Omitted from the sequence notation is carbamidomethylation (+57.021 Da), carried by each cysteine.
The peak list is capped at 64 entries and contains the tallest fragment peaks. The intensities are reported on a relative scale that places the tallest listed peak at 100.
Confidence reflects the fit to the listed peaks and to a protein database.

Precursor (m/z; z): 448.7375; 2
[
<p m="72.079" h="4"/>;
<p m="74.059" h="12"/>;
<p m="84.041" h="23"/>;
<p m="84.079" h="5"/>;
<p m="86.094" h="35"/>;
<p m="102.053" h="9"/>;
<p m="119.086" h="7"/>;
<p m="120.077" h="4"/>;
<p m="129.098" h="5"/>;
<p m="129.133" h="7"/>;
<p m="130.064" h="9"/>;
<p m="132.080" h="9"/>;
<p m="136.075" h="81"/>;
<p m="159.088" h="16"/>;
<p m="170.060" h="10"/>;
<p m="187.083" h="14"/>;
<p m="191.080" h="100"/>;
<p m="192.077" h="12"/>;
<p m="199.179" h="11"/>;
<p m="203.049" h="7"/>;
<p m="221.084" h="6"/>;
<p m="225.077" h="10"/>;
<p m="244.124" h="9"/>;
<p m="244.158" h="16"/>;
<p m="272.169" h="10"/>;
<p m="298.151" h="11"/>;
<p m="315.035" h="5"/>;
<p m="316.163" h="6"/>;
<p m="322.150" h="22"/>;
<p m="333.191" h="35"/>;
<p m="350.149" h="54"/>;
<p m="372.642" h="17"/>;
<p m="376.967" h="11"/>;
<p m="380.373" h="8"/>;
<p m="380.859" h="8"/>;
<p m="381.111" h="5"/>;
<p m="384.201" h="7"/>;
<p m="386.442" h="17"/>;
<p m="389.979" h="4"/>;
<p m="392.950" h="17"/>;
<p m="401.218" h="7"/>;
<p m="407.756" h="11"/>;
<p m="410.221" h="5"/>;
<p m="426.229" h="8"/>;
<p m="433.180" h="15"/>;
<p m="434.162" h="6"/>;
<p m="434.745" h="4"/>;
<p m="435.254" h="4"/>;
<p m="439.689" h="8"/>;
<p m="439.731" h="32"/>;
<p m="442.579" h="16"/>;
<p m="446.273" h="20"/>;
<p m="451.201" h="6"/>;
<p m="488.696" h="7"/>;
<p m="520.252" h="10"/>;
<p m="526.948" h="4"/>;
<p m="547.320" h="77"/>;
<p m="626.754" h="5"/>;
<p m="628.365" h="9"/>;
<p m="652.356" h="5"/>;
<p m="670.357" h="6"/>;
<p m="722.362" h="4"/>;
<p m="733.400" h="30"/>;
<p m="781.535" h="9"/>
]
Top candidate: YWTSALR
Probability: 0.90
Runners-up: none found
Chemical formula: C42H61N11O11
Calculated monoisotopic mass: 895.4552 Da
Precursor mass error: +5.8 ppm
Protein match: Uncharacterized protein (L484_012333, W9RVA8)
Protein positions: 52-58
Fragment matches:
[
<p m="72.079" h="4"/> none;
<p m="74.059" h="12"/> Imm-T;
<p m="84.041" h="23"/> none;
<p m="84.079" h="5"/> none;
<p m="86.094" h="35"/> Imm-L/I;
<p m="102.053" h="9"/> none;
<p m="119.086" h="7"/> none;
<p m="120.077" h="4"/> none;
<p m="129.098" h="5"/> none;
<p m="129.133" h="7"/> none;
<p m="130.064" h="9"/> none;
<p m="132.080" h="9"/> none;
<p m="136.075" h="81"/> Imm-Y;
<p m="159.088" h="16"/> none;
<p m="170.060" h="10"/> none;
<p m="187.083" h="14"/> none;
<p m="191.080" h="100"/> none;
<p m="192.077" h="12"/> none;
<p m="199.179" h="11"/> none;
<p m="203.049" h="7"/> none;
<p m="221.084" h="6"/> none;
<p m="225.077" h="10"/> none;
<p m="244.124" h="9"/> none;
<p m="244.158" h="16"/> none;
<p m="272.169" h="10"/> none;
<p m="298.151" h="11"/> none;
<p m="315.035" h="5"/> none;
<p m="316.163" h="6"/> none;
<p m="322.150" h="22"/> a2;
<p m="333.191" h="35"/> none;
<p m="350.149" h="54"/> b2;
<p m="372.642" h="17"/> none;
<p m="376.967" h="11"/> none;
<p m="380.373" h="8"/> none;
<p m="380.859" h="8"/> none;
<p m="381.111" h="5"/> none;
<p m="384.201" h="7"/> none;
<p m="386.442" h="17"/> none;
<p m="389.979" h="4"/> none;
<p m="392.950" h="17"/> none;
<p m="401.218" h="7"/> none;
<p m="407.756" h="11"/> none;
<p m="410.221" h="5"/> none;
<p m="426.229" h="8"/> none;
<p m="433.180" h="15"/> b3-H2O;
<p m="434.162" h="6"/> none;
<p m="434.745" h="4"/> none;
<p m="435.254" h="4"/> none;
<p m="439.689" h="8"/> none;
<p m="439.731" h="32"/> parent-H2O++;
<p m="442.579" h="16"/> none;
<p m="446.273" h="20"/> y4;
<p m="451.201" h="6"/> b3;
<p m="488.696" h="7"/> none;
<p m="520.252" h="10"/> none;
<p m="526.948" h="4"/> none;
<p m="547.320" h="77"/> y5;
<p m="626.754" h="5"/> none;
<p m="628.365" h="9"/> none;
<p m="652.356" h="5"/> none;
<p m="670.357" h="6"/> none;
<p m="722.362" h="4"/> b6;
<p m="733.400" h="30"/> y6;
<p m="781.535" h="9"/> none
]

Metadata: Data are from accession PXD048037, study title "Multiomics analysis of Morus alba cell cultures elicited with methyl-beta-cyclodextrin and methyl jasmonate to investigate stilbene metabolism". This one is from Morus alba. Sample conditions: material: suspension culture cells; extract: total protein, phenol extraction, tryptic digest; treatment: control (unelicited); time: 72 h. The proteins were cleaved with trypsin. For these measurements the instrument was 6550 iFunnel Q-TOF LC/MS and fragmentation was done by CID.